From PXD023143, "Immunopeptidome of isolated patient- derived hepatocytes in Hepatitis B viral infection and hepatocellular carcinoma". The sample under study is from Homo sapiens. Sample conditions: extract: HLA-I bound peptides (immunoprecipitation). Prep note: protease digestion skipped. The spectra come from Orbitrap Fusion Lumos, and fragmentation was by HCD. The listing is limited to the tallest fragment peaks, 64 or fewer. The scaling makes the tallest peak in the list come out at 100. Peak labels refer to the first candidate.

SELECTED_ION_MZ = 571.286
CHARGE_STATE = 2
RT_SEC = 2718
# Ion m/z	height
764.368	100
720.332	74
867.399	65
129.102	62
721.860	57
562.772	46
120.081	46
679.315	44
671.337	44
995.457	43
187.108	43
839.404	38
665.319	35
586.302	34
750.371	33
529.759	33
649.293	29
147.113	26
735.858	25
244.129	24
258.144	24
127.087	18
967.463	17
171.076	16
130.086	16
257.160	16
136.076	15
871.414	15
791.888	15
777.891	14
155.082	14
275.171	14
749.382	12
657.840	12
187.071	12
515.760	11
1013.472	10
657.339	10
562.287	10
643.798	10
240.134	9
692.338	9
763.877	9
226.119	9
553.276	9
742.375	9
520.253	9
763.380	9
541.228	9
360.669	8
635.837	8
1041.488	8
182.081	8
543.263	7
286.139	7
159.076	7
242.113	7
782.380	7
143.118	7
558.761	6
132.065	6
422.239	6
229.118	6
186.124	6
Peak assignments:
| m/z | ion |
|---|---|
| 120.08 | imm(F) |
| 129.10 | y(1)-H2O |
| 130.09 | y(1)-NH3 |
| 147.11 | y(1) |
| 257.16 | y(2)-H2O |
| 258.14 | y(2)-NH3 |
| 275.17 | y(2) |
| 360.67 | b(6)^2+ |
| 422.24 | y(3) |
| 520.25 | b(4) |
| 562.77 | parent-NH3^2+ |
| 649.29 | b(5) |
| 692.34 | a(6) |
| 720.33 | b(6) |
| 839.40 | a(7) |
| 867.40 | b(7) |
| 967.46 | a(8) |
| 995.46 | b(8) |
Possible sequences:
1. RSFEEAFQK (near certain)
Modified residues: none
Intensity explained: 40%
Bond coverage: 5 of 8
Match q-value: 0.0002
Source protein: Multifunctional protein CAD (CAD, P27708)
Location: 770-778
Protein's organism: Homo sapiens
Neutral mass: 1140.557 Da